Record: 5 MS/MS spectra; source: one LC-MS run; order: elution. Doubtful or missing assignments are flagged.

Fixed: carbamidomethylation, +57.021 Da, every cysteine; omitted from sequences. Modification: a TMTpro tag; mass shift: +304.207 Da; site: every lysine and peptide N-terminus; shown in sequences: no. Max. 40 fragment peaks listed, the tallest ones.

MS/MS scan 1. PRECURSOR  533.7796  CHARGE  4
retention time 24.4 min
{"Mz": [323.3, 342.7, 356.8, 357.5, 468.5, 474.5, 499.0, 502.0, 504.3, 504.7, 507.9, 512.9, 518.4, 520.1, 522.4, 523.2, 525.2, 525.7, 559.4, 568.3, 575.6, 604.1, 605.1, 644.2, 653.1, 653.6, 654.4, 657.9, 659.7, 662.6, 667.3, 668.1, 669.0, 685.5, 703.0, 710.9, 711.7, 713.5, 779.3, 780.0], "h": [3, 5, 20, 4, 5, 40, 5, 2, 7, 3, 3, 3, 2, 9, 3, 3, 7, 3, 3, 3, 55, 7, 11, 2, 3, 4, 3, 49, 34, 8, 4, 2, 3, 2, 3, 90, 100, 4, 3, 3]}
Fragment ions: no assignments
Sequence: no reliable match

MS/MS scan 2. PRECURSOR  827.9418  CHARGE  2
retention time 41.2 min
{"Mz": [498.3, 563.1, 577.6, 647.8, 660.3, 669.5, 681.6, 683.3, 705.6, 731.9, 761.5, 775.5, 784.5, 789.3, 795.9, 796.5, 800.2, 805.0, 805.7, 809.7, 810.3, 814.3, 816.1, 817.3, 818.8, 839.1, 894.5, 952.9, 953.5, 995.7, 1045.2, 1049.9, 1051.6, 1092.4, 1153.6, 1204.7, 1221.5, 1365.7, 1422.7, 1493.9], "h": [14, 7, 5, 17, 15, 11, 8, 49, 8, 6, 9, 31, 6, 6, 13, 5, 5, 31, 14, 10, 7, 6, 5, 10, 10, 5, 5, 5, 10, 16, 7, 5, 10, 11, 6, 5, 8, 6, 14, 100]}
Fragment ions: no assignments
Sequence: no reliable match

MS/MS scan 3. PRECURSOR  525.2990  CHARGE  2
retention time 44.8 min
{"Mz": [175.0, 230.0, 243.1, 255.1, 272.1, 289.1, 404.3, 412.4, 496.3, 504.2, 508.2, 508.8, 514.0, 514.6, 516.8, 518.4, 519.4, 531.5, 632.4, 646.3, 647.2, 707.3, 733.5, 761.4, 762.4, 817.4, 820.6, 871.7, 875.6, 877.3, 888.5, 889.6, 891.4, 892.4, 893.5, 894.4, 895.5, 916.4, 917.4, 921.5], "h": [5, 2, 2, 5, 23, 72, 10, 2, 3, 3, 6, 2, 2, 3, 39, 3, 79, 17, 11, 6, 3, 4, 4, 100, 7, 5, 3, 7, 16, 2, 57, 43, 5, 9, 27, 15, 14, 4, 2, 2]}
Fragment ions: 175.0 -> y1 +R, 272.1 -> y2 +P, 531.5 -> y5 +DSG, 632.4 -> y6 +T, 519.4 -> b2 +IT, 875.6 -> b6, 255.1 -> y2-NH3
Sequence: ITDSGPR
How sure: doubtful, 35%

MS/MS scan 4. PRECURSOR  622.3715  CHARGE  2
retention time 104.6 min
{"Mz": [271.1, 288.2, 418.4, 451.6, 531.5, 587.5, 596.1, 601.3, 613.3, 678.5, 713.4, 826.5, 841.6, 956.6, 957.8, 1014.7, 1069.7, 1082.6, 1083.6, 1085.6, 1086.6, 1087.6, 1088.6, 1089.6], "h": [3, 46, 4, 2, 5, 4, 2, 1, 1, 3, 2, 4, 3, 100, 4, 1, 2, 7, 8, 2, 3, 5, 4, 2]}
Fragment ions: 288.2 -> y2 +LR, 713.4 -> y5 +FYD, 826.5 -> y6 +I, 418.4 -> b1 +L, 531.5 -> b2 +I, 678.5 -> b3 +F, 841.6 -> b4 +Y, 956.6 -> b5 +D, 1069.7 -> b6 +L, 271.1 -> y2-NH3
Sequence: LIFYDLR
How sure: fairly confident, 90%
Modified residues: only the fixed ones

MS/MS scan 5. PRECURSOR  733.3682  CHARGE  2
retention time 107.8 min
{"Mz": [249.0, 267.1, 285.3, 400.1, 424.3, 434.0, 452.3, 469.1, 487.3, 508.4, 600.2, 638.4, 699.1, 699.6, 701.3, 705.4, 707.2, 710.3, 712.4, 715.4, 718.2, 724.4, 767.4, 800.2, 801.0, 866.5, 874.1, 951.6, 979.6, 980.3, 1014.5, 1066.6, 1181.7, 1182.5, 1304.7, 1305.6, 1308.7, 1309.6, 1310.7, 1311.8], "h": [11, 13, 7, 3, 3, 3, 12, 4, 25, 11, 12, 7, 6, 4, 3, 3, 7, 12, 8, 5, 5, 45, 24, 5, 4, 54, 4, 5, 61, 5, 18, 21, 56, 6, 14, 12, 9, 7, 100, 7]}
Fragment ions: no assignments
Sequence: no reliable match

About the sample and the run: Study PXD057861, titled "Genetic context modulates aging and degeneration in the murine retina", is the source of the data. Source species: Mus musculus. Conditions of this sample: material: retina; mixed conditions: nine mouse strains at 4, 12 and 18 months, both sexes, plus pooled carrier channel. Proteolysis: trypsin. Fragmentation was carried out by CID, with Orbitrap Eclipse as the instrument. Low-resolution MS/MS; allow 0.5 m/z on fragment masses.